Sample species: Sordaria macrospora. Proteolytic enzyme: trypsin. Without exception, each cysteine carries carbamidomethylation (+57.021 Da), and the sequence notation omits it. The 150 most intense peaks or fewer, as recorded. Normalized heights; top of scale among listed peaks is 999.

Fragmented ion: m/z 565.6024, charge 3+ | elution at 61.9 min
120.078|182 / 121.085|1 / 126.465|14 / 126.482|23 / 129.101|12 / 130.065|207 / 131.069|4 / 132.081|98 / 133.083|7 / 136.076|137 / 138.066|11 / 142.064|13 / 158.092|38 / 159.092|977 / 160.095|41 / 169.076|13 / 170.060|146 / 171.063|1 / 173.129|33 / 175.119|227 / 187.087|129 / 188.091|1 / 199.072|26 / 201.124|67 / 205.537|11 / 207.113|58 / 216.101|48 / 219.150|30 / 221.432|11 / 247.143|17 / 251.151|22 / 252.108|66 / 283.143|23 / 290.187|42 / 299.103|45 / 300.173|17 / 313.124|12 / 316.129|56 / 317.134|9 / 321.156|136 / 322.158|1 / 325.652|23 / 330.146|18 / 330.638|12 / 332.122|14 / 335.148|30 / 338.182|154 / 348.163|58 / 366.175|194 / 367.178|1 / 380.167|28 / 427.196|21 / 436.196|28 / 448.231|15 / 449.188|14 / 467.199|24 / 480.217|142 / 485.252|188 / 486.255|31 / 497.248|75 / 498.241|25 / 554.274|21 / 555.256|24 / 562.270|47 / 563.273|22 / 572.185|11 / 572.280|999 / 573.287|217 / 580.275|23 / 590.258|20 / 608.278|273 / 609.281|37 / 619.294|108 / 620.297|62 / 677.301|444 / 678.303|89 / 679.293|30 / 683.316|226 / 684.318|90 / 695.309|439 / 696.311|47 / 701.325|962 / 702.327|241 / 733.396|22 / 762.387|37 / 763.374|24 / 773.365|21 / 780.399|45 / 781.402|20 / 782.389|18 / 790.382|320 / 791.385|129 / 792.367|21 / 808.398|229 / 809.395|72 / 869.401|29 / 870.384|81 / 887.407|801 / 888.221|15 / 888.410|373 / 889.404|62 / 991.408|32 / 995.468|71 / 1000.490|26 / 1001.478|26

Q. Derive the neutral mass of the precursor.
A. With 1.00728 as the proton mass, (m/z − 1.00728) × 3 = 1693.785 Da.

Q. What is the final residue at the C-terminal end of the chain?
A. That is arginine (R).

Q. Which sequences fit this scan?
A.
1. DLHNQSLWESFYR, very high

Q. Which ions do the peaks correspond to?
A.
120.078	immonium F
136.076	immonium Y
158.092	y1-17
159.092	immonium W
160.095	immonium W iso1
175.119	y1
201.124	a2
251.151	int(LH)
252.108	int(HN)
300.173	int(LW)
316.129	int(WE)
317.134	int(WE) iso1
321.156	y2-17
322.158	y2-17 iso1
338.182	y2
348.163	b6(2+)
366.175	b3
367.178	b3 iso1
380.167	int(HNQ)
467.199	int(HNQS)
480.217	b4
485.252	y3
486.255	y3 iso1
554.274	y4-18
555.256	y4-17
562.270	b9(2+)
572.280	y4
573.287	y4 iso1
590.258	b5-18
608.278	b5
609.281	b5 iso1
677.301	b6-18
678.303	b6-18 iso1
683.316	y5-18
684.318	y5-18 iso1
695.309	b6
696.311	b6 iso1
701.325	y5
702.327	y5 iso1
780.399	a7
781.402	a7 iso1
790.382	y12(2+)
808.398	b7
809.395	b7 iso1
869.401	y6-18
870.384	y6-17
887.407	y6
888.410	y6 iso1
1000.490	y7

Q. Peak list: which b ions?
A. b3, b4, b5, b6, b7 and b9.

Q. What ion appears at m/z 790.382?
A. The signal at m/z 790.382 is annotated y12(2+): the last 12 residues (LHNQSLWESFYR), charge 2+.

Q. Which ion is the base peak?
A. m/z 572.280 represents y4, namely the last 4 residues (SFYR), charge 1+.

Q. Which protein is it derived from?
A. Epoxide hydrolase (SMACR_05556, A0A8S8ZTN8), residues 117 to 129.